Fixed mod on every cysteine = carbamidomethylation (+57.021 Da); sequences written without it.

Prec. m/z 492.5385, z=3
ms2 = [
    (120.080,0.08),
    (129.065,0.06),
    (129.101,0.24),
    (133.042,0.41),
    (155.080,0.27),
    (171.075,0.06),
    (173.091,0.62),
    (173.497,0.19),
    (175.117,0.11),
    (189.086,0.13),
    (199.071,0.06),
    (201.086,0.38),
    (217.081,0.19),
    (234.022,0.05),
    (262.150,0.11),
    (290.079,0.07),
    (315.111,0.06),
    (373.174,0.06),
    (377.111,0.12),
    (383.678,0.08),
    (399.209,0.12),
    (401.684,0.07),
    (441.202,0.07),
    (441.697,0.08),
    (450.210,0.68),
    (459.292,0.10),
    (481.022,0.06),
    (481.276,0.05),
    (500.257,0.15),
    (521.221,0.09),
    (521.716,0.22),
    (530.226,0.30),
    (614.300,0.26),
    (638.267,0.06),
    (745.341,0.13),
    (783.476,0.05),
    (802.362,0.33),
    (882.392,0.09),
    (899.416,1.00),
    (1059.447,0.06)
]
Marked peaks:
ion	m/z
imm C(cam)	133.042
int PG	155.080
a2	173.091
y1	175.117
int ES-CO	189.086
int ES-H2O	199.071
b2	201.086
int ES	217.081
y2	262.150
int EC	290.079
int CPG	315.111
y6++	373.174
int SEC	377.111
y3	399.209
y7++	401.684
y8-H2O++	441.202
y8-NH3++	441.697
y8++	450.210
y4	500.257
y9-H2O++	521.221
y9-NH3++	521.716
y9++	530.226
y5	614.300
y11++	638.267
y6	745.341
y7	802.362
y8-NH3	882.392
y8	899.416
y9	1059.447
Peptide call: AESECPGMNTHSR (prob. 99%)
Monoisotopic mass: 1474.5929 Da
Precursor mass error: +0.5 ppm
Bond coverage: 10 of 12
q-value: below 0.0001
Protein's organism: Mus musculus
Observed mass: 1474.594 Da

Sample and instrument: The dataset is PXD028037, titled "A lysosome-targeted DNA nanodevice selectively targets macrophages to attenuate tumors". Organism(s): Mus musculus. The proteins had been digested by trypsin. Measured on Orbitrap Fusion Lumos (HCD).